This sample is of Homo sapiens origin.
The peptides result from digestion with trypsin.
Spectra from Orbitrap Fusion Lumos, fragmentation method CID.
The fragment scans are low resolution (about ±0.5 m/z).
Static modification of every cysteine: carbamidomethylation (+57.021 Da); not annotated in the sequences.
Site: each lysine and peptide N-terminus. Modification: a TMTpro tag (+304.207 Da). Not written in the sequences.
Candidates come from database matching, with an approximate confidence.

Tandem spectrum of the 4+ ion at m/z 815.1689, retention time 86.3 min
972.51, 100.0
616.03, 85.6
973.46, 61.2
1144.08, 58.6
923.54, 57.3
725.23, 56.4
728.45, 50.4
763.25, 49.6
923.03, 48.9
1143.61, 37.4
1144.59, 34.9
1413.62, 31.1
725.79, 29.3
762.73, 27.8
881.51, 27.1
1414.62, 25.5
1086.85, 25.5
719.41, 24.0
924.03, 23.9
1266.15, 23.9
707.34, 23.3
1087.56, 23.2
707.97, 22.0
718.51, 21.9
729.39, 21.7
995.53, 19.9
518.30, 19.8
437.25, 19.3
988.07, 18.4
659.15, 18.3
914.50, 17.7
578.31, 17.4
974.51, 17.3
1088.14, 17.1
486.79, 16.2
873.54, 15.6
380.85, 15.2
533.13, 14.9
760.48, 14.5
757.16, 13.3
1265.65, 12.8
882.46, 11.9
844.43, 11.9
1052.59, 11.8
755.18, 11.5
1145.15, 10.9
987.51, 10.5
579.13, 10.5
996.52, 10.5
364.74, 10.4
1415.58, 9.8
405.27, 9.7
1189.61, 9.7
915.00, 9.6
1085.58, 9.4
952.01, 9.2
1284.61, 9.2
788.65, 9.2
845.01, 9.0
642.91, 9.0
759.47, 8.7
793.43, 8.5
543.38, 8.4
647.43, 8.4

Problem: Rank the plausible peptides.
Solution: DINAYNCEEPTEKLPFPIIDDR
Probability correct: 99%

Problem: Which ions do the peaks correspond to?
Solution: {"972.51": "y8", "616.03": "y13^3", "973.46": "y8+i", "1144.08": "b14^2", "728.45": "y6", "923.03": "y13^2", "1413.62": "b9", "881.51": "b5", "1414.62": "b9+i", "718.51": "b4", "729.39": "y6+i", "995.53": "b6", "518.30": "y4", "486.79": "y8^2", "1265.65": "b16^2", "882.46": "b5+i", "987.51": "y14^2", "996.52": "b6+i", "364.74": "y6^2", "405.27": "y3", "1085.58": "y9", "1284.61": "b8", "759.47": "y10^2", "793.43": "y17^3", "543.38": "y9^2", "647.43": "b3"}

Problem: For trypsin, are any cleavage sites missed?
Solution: 1, namely after K13.

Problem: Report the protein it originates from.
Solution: Peroxiredoxin-6 (PRDX6, P30041), residues 85 to 106.

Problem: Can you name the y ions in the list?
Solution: y3, y4, y6, y8, y9, y10, y13, y14 and y17.

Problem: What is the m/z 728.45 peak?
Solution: At m/z 728.45 the ion is y6, which denotes the last 6 residues (PIIDDR), charge 1+.